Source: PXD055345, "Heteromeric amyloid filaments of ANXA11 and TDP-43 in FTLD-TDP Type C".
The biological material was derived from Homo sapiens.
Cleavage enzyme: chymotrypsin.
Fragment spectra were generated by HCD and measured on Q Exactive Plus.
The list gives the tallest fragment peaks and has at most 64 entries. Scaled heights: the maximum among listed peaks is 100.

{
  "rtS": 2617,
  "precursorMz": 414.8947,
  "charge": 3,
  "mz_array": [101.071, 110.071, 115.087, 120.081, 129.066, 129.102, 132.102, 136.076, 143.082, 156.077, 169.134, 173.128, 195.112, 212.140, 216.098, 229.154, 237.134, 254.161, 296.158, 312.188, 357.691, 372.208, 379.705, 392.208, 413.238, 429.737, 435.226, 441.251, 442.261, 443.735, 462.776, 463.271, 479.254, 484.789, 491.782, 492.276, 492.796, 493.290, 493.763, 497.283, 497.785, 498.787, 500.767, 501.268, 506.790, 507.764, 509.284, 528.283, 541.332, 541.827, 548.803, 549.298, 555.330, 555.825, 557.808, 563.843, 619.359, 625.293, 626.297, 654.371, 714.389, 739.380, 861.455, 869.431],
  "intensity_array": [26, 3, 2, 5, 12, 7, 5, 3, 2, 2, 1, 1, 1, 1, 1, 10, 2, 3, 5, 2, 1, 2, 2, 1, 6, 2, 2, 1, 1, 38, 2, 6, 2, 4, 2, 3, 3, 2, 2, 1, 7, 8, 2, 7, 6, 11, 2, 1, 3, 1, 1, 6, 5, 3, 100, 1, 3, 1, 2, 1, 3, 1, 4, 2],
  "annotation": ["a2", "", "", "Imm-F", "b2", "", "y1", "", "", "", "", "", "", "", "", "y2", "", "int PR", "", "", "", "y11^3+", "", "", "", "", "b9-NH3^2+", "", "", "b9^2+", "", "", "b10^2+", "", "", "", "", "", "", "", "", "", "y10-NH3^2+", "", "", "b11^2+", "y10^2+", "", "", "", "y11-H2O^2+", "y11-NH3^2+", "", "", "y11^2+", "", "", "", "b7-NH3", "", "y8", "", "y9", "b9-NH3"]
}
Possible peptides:
* GAPRFGGSRAGPL (almost certain, 99%)
PTMs: none
Chemical formula: C54H87N19O15
Backbone bonds with an ion: 8 of 12
Observed mass: 1241.662 Da